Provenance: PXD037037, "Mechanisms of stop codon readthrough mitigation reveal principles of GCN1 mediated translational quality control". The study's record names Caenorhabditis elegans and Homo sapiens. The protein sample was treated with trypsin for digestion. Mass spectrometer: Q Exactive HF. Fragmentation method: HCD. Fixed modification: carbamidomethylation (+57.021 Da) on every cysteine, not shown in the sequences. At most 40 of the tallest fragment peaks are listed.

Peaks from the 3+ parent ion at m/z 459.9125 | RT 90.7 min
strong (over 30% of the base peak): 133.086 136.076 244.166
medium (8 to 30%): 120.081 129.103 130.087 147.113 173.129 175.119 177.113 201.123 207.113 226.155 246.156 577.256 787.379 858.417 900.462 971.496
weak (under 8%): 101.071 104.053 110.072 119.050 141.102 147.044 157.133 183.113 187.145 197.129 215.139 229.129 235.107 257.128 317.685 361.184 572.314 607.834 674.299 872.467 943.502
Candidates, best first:
1. TVVTLSTVTDDAR - 90%
Chemical formula: C57H100N16O23
Calculated monoisotopic mass: 1376.7147 Da
Mass error: +0.7 ppm
Explained intensity: 15%
Bond coverage: 5 of 12
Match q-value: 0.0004
Labelled peaks: 175.119 = y1+ +R; 246.156 = y2+ +A; 361.184 = y3+ +D; 577.256 = y5+ +TD; 201.123 = b2+ +TV; 229.129 = y2-NH3+; 183.113 = b2-H2O+; 173.129 = a2+